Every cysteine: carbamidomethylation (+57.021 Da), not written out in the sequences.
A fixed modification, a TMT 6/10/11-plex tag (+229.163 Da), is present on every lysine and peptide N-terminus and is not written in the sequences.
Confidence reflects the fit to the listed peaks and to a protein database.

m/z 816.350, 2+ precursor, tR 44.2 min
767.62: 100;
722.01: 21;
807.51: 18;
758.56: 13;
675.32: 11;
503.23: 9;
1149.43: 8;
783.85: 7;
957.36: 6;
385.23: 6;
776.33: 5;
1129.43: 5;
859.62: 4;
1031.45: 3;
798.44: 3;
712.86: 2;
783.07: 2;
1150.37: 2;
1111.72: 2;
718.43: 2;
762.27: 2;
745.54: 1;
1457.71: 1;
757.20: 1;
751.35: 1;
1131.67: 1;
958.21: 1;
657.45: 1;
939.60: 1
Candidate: ASDGDSGTCS(ph)PLR
Estimated confidence: likely
Not ruled out: ASDGDSGT(ph)CSPLR (long shot)
Protein: Alpha-adducin (Add1, Q9QYC0) | Residues: 422-434 | Organism: Mus musculus
Peak assignments for the leading candidate: 767.62 -> p-H3PO4++; 807.51 -> p-H2O++; 675.32 -> b5; 503.23 -> b3; 1149.43 -> b10-H3PO4; 957.36 -> y8; 385.23 -> y3; 1129.43 -> y10; 1031.45 -> y10-H3PO4; 1150.37 -> b10-H3PO4 iso1; 762.27 -> b6; 958.21 -> y8 iso1

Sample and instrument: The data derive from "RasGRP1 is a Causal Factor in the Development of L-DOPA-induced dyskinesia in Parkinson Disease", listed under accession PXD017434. The biological source of the sample is Mus musculus. Experimental condition: material: striatum; treatment: L-DOPA; extract: phosphopeptide enrichment (Fe-NTA). Protein digestion was performed with trypsin. Fragment spectra were generated by CID and measured on Orbitrap Fusion. Fragment tolerance: 0.5 m/z.